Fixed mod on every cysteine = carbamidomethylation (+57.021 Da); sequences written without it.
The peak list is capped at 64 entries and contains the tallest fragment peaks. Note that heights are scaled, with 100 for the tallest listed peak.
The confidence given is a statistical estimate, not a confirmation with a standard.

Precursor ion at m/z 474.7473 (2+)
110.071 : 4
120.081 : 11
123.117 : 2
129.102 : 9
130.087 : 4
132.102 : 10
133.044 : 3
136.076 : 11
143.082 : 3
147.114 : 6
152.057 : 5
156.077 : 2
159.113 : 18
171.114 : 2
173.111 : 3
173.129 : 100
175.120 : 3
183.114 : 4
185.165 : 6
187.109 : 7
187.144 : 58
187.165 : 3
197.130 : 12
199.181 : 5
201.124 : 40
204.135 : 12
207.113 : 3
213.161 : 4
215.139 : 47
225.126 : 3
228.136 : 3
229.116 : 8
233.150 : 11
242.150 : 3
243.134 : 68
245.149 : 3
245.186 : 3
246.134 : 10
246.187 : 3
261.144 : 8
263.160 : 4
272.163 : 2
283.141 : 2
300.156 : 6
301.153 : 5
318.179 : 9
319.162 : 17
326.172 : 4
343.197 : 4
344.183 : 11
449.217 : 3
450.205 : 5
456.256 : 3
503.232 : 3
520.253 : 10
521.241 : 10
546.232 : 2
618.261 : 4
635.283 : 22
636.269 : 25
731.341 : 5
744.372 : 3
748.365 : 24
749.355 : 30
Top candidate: SLLDAMNGK (confident, 99%)
Modified residues: none; Source protein: Malate dehydrogenase (mdh2, Q7T334)
Peaks accounted for: 147.114 y1 +K, 204.135 y2 +G, 318.179 y3 +N, 449.217 y4 +M, 520.253 y5 +A, 635.283 y6 +D, 748.365 y7 +L, 201.124 b2 +SL, 129.102 y1-H2O, 130.087 y1-NH3, 187.109 y2-NH3, 301.153 y3-NH3, 503.232 y5-NH3, 618.261 y6-NH3, 731.341 y7-NH3, 183.114 b2-H2O, 173.129 a2, 300.156 internal-LDA

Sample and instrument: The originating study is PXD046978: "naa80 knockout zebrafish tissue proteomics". The analysed material came from Danio rerio. Tissue lysis in NP-40 buffer, reduction/alkylation, protein aggregation capture on magnetic beads, trypsin/LysC digestion, C18 desalting; nanoLC 50 cm C18, 195 min gradient, Orbitrap Exploris 480 DDA Top15 HCD. Recorded for this sample: material: gut; genotype: wild type. Cleaved with trypsin. Which instrument and fragmentation? Orbitrap Exploris 480 and HCD.